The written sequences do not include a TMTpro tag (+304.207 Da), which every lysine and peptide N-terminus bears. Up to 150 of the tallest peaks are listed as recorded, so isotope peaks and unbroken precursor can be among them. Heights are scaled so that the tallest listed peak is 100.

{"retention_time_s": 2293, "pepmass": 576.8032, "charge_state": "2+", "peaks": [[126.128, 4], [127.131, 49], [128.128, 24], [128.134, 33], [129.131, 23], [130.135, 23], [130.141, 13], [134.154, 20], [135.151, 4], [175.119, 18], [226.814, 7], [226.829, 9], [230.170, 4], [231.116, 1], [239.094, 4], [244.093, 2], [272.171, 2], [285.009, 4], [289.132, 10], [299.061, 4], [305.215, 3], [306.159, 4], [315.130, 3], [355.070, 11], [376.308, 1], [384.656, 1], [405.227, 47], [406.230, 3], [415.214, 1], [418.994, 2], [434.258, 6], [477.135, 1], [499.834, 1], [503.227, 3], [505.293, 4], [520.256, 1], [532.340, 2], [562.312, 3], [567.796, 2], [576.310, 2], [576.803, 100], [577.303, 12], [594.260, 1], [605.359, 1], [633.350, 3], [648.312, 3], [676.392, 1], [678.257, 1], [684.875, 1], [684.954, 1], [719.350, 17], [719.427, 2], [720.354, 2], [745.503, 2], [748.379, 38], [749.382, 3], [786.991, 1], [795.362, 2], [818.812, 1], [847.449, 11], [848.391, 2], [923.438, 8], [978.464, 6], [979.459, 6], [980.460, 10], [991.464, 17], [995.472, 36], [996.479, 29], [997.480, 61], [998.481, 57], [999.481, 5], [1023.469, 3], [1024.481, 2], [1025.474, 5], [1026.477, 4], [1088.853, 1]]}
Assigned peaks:
175.119  y1
306.159  y2
405.227  y3
520.256  y4
648.312  y6
719.350  y7
434.258  b1
505.293  b2
562.312  b3
633.350  b4
748.379  b5
847.449  b6
289.132  y2-NH3
503.227  y4-NH3
605.359  a4
567.796  prec-H2O++
576.803  prec++
231.116  internal-VM
244.093  internal-GAD
315.130  internal-AGAD
305.215  tag ion
126.128  reporter
127.131  reporter
128.128  reporter
128.134  reporter
129.131  reporter
130.135  reporter
130.141  reporter
134.154  reporter
135.151  reporter
406.230  y3 M+1
577.303  prec++ M+1
720.354  y7 M+1
749.382  b5 M+1
Interpretation: EAGADVMR
Match probability: 99%
Could also be: none
PTMs: only the fixed ones; Elemental formula: C41[13C]7H82N12[15N]2O16S; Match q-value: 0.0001

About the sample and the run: The digesting enzyme was trypsin. What were the spectra measured on? Orbitrap Fusion Lumos.